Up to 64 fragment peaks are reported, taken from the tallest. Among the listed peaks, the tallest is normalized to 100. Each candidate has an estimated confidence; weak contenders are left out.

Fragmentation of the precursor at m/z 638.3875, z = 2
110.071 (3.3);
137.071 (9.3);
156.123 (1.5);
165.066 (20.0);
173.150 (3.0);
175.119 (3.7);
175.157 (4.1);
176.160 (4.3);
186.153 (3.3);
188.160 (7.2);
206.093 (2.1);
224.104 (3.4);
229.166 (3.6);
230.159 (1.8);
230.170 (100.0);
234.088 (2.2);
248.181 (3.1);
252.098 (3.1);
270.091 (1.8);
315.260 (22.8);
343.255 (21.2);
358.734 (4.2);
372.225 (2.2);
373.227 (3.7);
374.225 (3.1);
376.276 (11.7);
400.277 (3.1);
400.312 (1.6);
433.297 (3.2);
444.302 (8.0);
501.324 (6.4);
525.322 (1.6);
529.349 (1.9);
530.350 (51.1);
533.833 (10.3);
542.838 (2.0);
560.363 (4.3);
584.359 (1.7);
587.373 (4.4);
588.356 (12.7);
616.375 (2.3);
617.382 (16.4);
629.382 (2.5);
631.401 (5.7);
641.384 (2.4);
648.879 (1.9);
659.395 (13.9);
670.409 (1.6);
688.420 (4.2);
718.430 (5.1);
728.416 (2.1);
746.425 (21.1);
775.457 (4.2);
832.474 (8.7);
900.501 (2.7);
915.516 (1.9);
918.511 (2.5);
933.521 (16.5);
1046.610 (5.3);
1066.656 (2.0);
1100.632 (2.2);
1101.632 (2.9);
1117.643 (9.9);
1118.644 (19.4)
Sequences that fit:
  [+229.1629]-LTGSAST[-18.0106]AK[+229.1629]: fairly high, 85%
Backbone bonds with an ion: 7 of 8
From protein: DNA ligase 1 (LIG1, P18858)
Protein positions: 414-422
Protein's organism: Homo sapiens
Measured neutral mass: 1274.760 Da
Residues whose order the peaks leave open: T7-A8
Peaks accounted for: 376.28 [y1]; 530.35 [y3]; 617.38 [y4]; 688.42 [y5]; 775.46 [y6]; 832.47 [y7]; 933.52 [y8]; 343.26 [b1]; 444.30 [b2]; 501.32 [b3]; 588.36 [b4]; 659.40 [b5]; 746.43 [b6]; 900.50 [b8]; 670.41 [y5-H2O]; 915.52 [y8-H2O]; 641.38 [b5-H2O]; 728.42 [b6-H2O]; 315.26 [a1]; 560.36 [a4]; 631.40 [a5]; 718.43 [a6]; 629.38 [parent-H2O++]; 230.17 [tag ion]

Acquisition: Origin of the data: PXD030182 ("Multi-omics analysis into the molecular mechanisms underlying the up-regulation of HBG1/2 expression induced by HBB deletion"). Sample from Homo sapiens. Sample conditions: strain: HUDEP2; material: cells; mixed conditions: wild type and HBB knockout. For digestion, trypsin was used. How were the spectra acquired? On LTQ Orbitrap, using HCD.